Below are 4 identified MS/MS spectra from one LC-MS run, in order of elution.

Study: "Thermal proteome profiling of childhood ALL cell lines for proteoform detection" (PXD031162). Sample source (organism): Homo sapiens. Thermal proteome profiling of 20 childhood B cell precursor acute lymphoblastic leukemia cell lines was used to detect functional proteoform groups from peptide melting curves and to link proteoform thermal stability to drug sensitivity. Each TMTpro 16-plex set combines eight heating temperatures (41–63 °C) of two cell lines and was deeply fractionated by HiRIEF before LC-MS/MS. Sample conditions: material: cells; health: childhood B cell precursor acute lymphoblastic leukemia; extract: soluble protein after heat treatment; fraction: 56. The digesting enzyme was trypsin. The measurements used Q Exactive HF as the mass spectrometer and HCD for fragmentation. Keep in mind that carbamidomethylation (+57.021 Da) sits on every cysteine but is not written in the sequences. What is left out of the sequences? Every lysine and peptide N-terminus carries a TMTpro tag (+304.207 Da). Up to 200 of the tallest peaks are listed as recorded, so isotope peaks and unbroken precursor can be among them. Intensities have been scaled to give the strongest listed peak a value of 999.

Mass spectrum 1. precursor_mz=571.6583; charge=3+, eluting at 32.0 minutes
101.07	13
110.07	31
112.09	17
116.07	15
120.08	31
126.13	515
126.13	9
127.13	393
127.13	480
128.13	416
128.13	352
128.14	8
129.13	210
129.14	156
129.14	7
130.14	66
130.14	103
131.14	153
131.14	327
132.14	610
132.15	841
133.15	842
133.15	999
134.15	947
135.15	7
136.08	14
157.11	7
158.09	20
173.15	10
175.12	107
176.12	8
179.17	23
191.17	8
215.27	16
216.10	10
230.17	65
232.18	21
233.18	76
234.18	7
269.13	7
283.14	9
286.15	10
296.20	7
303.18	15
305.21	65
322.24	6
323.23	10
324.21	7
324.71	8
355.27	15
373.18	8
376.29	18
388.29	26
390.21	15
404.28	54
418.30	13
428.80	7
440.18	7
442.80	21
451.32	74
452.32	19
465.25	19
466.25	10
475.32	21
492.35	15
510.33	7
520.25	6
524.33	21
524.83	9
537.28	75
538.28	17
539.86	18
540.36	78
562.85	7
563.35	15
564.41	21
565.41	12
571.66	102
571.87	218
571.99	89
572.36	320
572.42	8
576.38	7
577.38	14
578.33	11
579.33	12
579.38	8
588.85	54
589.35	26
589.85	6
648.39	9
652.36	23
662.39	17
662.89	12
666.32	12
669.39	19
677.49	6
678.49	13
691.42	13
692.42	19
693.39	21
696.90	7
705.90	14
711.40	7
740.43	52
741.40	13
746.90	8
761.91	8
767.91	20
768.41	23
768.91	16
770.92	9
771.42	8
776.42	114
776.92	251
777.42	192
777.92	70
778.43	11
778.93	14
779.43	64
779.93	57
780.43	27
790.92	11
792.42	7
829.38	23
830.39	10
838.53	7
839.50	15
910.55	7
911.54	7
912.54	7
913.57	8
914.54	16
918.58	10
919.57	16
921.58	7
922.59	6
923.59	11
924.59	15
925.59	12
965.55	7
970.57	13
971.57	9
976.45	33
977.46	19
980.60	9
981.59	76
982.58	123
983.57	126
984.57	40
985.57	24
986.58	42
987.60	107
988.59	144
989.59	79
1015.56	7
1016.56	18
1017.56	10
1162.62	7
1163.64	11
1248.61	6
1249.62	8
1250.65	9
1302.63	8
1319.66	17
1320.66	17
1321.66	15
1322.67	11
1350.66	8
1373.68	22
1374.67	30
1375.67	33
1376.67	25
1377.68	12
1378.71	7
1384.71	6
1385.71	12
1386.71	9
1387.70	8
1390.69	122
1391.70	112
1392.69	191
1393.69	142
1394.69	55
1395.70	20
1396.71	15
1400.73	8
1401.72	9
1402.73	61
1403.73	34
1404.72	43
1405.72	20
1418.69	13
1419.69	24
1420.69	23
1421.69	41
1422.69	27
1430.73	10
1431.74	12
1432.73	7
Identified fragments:
ion	m/z
y1	175.12
y2	303.18
y3	390.21
y4	537.28
y5	666.32
y6	829.38
y7	976.45
b2++	442.80
b3++	524.33
b4++	588.85
b5++	662.39
b6++	705.90
y1-H2O	157.11
y1-NH3	158.09
y2-NH3	286.15
y3-NH3	373.18
y4-NH3	520.25
b6-H2O++	696.90
parent+++	571.66
imm. Q	101.07
imm. R-NH3	112.09
imm. F	120.08
imm. Y	136.08
whole tag	305.21
tag reporter	126.13
tag reporter	126.13
tag reporter	127.13
tag reporter	127.13
tag reporter	128.13
tag reporter	128.13
tag reporter	128.14
tag reporter	129.13
tag reporter	129.14
tag reporter	129.14
tag reporter	130.14
tag reporter	130.14
tag reporter	131.14
tag reporter	131.14
tag reporter	132.14
tag reporter	132.15
tag reporter	133.15
tag reporter	133.15
tag reporter	134.15
tag reporter	135.15
y1 M+1	176.12
b3++ M+1	524.83
y4 M+1	538.28
parent+++ M+1	571.99
b4++ M+1	589.35
b4++ M+2	589.85
b5++ M+1	662.89
y6 M+1	830.39
y7 M+1	977.46
Best hit: KFYEFSQR
Reliability: 0.90
Modified residues: only the fixed ones; Molecular formula: C68[13C]14H123N15[15N]4O20; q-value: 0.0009

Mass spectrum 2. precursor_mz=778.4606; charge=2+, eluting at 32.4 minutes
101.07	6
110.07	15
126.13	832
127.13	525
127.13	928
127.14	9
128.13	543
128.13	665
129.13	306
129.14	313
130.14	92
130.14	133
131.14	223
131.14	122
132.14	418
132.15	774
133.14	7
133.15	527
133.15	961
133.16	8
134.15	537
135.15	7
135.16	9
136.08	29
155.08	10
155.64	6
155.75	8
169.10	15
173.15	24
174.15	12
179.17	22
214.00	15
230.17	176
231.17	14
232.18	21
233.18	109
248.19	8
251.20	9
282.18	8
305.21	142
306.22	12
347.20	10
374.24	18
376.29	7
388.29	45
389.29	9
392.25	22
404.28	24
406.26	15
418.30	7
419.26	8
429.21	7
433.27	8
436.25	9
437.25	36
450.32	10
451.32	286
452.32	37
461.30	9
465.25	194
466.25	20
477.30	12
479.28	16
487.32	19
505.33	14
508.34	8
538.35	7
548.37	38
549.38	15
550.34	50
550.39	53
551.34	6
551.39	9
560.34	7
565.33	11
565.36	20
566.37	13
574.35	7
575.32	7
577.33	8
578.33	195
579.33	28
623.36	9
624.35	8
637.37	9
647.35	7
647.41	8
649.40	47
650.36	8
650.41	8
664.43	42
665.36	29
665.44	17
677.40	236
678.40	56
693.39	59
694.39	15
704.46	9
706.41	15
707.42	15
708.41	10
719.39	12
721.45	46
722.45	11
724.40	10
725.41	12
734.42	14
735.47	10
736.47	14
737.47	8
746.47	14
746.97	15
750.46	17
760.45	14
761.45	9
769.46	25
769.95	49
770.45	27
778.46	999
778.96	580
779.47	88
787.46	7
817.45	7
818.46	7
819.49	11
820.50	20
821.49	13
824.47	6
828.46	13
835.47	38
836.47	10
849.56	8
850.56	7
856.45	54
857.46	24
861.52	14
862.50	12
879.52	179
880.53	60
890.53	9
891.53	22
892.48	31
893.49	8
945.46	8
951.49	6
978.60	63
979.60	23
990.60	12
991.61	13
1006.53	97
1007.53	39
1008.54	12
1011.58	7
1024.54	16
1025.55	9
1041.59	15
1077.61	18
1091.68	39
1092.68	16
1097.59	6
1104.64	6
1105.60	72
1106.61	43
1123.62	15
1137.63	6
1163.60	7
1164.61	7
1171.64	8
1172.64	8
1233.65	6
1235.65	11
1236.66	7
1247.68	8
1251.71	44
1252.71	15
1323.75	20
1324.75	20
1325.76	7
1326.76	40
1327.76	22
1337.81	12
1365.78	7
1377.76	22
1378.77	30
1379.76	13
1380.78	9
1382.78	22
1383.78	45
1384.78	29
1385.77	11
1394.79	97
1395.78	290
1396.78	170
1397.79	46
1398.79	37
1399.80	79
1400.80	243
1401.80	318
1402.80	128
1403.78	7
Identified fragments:
ion	m/z
y1	451.32
y2	550.39
y3	664.43
y4	721.45
y6	879.52
y7	978.60
y8	1091.68
b1	465.25
b2	578.33
b3	677.40
b5	835.47
b7	1006.53
b8	1105.60
y3-NH3	647.41
y6-H2O	861.52
y6-NH3	862.50
b5-H2O	817.45
a1	437.25
a2	550.34
a3	649.40
a8	1077.61
parent-H2O++	769.46
parent-NH3++	769.95
parent++	778.46
whole tag	305.21
tag reporter	126.13
tag reporter	127.13
tag reporter	127.13
tag reporter	128.13
tag reporter	128.13
tag reporter	129.13
tag reporter	129.14
tag reporter	130.14
tag reporter	130.14
tag reporter	131.14
tag reporter	131.14
tag reporter	132.14
tag reporter	132.15
tag reporter	133.14
tag reporter	133.15
tag reporter	133.15
tag reporter	134.15
tag reporter	135.15
tag reporter	135.16
whole tag M+1	306.22
y1 M+1	452.32
b1 M+1	466.25
a2 M+1	551.34
y2 M+1	551.39
b2 M+1	579.33
a3 M+1	650.41
y3 M+1	665.44
b3 M+1	678.40
y4 M+1	722.45
parent-NH3++ M+1	770.45
parent++ M+1	778.96
parent++ M+2	779.47
b5-H2O M+1	818.46
b5 M+1	836.47
y6 M+1	880.53
y7 M+1	979.60
b7 M+1	1007.53
y8 M+1	1092.68
b8 M+1	1106.61
Best hit: CLVTGGNVK
Reliability: 0.98
Modified residues: only the fixed ones; Molecular formula: C55[13C]14H120N14[15N]4O19S; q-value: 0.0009
Probable second peptide in the scan: TATQLAVNK (2+, m/z 777.48): b2 477.30, y2 565.36, b4 706.41, y4 735.47, b5 819.49, b6 890.53

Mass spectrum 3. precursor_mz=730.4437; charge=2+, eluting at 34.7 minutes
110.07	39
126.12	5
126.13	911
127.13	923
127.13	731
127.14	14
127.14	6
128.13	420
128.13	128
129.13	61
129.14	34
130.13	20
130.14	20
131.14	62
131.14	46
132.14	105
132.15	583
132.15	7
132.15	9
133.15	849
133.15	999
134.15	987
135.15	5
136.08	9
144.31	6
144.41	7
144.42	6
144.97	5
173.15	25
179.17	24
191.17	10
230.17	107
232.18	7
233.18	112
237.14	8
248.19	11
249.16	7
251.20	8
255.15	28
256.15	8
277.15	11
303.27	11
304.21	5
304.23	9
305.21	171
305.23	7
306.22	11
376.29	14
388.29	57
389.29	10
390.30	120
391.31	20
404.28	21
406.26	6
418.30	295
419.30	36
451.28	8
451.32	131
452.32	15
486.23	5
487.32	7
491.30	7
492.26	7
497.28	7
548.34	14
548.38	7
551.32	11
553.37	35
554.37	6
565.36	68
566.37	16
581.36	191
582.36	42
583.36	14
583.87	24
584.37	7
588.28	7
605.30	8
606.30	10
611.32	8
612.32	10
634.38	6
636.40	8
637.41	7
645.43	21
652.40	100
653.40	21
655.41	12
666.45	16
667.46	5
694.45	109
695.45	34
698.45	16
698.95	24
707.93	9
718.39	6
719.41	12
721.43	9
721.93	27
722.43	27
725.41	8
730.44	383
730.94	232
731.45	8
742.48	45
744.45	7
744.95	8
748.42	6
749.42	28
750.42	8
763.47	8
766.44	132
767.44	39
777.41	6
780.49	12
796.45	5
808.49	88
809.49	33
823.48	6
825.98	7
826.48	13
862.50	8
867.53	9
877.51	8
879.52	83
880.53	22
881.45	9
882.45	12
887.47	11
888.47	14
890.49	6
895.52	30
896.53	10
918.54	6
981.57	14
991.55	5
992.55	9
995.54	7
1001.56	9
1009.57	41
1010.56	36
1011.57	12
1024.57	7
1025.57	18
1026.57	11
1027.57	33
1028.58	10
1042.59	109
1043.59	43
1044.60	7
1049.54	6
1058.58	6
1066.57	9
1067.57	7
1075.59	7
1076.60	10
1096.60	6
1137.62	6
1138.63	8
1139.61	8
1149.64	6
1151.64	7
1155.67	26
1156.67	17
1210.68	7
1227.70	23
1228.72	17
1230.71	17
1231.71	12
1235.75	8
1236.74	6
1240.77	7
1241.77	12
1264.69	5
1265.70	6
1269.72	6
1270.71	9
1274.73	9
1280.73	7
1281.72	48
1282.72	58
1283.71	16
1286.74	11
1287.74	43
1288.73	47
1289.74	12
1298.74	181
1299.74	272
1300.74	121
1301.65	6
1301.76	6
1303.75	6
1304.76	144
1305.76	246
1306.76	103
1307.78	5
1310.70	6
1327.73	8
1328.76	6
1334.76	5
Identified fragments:
ion	m/z
y1	451.32
y2	565.36
y3	652.40
y4	766.44
y5	879.52
y6	1042.59
b1	418.30
b2	581.36
b3	694.45
b4	808.49
b5	895.52
b6	1009.57
y2-NH3	548.34
y3-H2O	634.38
y4-H2O	748.42
y4-NH3	749.42
y5-NH3	862.50
y6-H2O	1024.57
y6-NH3	1025.57
b5-H2O	877.51
b6-H2O	991.55
b6-NH3	992.55
a1	390.30
a2	553.37
a3	666.45
a4	780.49
a5	867.53
a6	981.57
parent-H2O++	721.43
parent-NH3++	721.93
parent++	730.44
internal YL-CO	249.16
internal YL	277.15
imm. Y	136.08
whole tag	305.21
tag reporter	126.12
tag reporter	126.13
tag reporter	127.13
tag reporter	127.13
tag reporter	127.14
tag reporter	128.13
tag reporter	128.13
tag reporter	129.13
tag reporter	129.14
tag reporter	130.13
tag reporter	130.14
tag reporter	131.14
tag reporter	131.14
tag reporter	132.14
tag reporter	132.15
tag reporter	132.15
tag reporter	132.15
tag reporter	133.15
tag reporter	133.15
tag reporter	134.15
tag reporter	135.15
whole tag M+1	306.22
a1 M+1	391.31
b1 M+1	419.30
y1 M+1	452.32
a2 M+1	554.37
y2 M+1	566.37
b2 M+1	582.36
b2 M+2	583.36
b2 M+3	584.37
y3 M+1	653.40
a3 M+1	667.46
b3 M+1	695.45
parent-NH3++ M+1	722.43
parent++ M+1	730.94
parent++ M+2	731.45
y4-NH3 M+1	750.42
y4 M+1	767.44
b4 M+1	809.49
y5 M+1	880.53
b5 M+1	896.53
y6-NH3 M+1	1026.57
y6 M+1	1043.59
y6 M+2	1044.60
Best hit: LYLNSNK
Reliability: 0.99
Modified residues: only the fixed ones; Molecular formula: C54[13C]14H112N12[15N]4O18; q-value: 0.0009

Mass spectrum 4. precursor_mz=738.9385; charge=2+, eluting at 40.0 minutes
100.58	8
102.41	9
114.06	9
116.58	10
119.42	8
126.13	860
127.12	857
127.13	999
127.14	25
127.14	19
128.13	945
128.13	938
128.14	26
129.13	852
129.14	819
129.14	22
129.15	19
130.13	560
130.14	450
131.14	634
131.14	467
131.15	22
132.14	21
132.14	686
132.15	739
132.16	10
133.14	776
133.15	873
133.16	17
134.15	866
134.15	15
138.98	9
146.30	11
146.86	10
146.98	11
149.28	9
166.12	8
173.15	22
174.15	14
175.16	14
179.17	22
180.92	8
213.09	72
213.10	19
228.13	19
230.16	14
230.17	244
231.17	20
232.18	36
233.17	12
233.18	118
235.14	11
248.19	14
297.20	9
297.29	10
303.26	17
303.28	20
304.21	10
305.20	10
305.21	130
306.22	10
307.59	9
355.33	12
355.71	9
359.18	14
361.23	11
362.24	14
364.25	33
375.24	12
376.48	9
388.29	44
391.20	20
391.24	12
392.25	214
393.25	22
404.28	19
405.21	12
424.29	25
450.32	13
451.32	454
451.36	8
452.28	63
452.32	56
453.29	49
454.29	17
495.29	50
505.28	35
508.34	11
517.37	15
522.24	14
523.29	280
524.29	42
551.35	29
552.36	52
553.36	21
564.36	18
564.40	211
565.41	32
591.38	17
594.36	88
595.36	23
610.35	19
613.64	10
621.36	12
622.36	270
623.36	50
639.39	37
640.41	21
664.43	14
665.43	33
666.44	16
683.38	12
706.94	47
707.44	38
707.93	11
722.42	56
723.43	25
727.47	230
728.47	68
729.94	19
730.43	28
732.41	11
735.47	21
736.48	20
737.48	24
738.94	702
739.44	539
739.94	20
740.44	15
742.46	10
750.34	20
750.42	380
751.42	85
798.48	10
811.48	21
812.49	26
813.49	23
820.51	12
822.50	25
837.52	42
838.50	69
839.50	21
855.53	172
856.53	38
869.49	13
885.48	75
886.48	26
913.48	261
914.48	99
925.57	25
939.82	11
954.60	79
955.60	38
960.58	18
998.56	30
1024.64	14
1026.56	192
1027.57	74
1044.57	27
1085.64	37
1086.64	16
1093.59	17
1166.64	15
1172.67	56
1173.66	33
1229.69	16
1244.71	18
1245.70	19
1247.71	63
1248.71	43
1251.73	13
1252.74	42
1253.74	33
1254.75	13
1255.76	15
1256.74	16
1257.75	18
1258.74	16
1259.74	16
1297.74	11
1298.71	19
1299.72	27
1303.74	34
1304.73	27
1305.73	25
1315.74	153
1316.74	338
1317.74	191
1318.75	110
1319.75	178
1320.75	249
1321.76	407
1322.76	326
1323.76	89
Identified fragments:
ion	m/z
y1	451.32
y2	564.40
y3	727.47
y4	855.53
y5	954.60
y6	1085.64
b1	392.25
b2	523.29
b3	622.36
b4	750.42
b5	913.48
b6	1026.56
y4-H2O	837.52
y4-NH3	838.50
b2-H2O	505.28
a1	364.25
a2	495.29
a3	594.36
a4	722.42
a5	885.48
a6	998.56
parent-H2O++	729.94
parent-NH3++	730.43
parent++	738.94
internal VQ	228.13
internal MVQ	359.18
internal VQY	391.20
internal QYL	405.21
internal MVQY	522.24
whole tag	305.21
tag reporter	126.13
tag reporter	127.12
tag reporter	127.13
tag reporter	127.14
tag reporter	127.14
tag reporter	128.13
tag reporter	128.13
tag reporter	128.14
tag reporter	129.13
tag reporter	129.14
tag reporter	129.14
tag reporter	130.13
tag reporter	130.14
tag reporter	131.14
tag reporter	131.14
tag reporter	131.15
tag reporter	132.14
tag reporter	132.14
tag reporter	132.15
tag reporter	133.14
tag reporter	133.15
tag reporter	133.16
tag reporter	134.15
tag reporter	134.15
whole tag M+1	306.22
b1 M+1	393.25
y1 M+1	452.32
b2 M+1	524.29
y2 M+1	565.41
a3 M+1	595.36
b3 M+1	623.36
a4 M+1	723.43
y3 M+1	728.47
parent++ M+1	739.44
parent++ M+2	739.94
parent++ M+3	740.44
b4 M+1	751.42
y4-NH3 M+1	839.50
y4 M+1	856.53
a5 M+1	886.48
b5 M+1	914.48
y5 M+1	955.60
b6 M+1	1027.57
y6 M+1	1086.64
Best hit: SMVQYLK
Reliability: 0.99
Modified residues: only the fixed ones; Molecular formula: C55[13C]14H115N11[15N]4O17S; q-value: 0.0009